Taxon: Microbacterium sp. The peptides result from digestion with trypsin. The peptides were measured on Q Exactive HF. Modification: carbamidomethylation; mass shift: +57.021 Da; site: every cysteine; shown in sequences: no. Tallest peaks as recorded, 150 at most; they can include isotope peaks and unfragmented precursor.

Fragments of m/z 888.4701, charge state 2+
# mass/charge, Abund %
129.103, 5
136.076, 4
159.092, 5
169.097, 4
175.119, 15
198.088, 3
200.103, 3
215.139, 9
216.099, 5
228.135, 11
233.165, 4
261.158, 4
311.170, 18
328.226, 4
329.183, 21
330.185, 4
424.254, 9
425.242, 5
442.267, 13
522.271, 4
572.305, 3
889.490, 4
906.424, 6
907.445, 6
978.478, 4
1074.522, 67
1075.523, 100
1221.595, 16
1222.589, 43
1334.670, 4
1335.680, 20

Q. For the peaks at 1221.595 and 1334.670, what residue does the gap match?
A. The interval measures 113.075 and matches leucine or isoleucine (L/I), residue mass 113.084.

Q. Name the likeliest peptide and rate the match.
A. LNTLLFPAPSAEFAER
Posterior probability: 99%
Close rivals: none

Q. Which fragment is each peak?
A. 169.097: int PA; 175.119: y(1)+; 198.088: int NT-H2O; 215.139: int TL; 216.099: int NT; 228.135: b(2)+; 233.165: int LF-CO; 261.158: int LF; 311.170: b(3)-H2O+; 328.226: int TLL; 329.183: b(3)+; 330.185: b(3)+ isotope; 424.254: b(4)-H2O+; 425.242: b(4)-NH3+; 442.267: b(4)+; 522.271: y(4)+; 906.424: y(8)+; 1074.522: y(10)+; 1221.595: y(11)+; 1334.670: y(12)+

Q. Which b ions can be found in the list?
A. b2, b3 and b4.

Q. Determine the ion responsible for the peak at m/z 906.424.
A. At m/z 906.424: y(8)+, corresponding to the last 8 residues (PSAEFAER), charge 1+.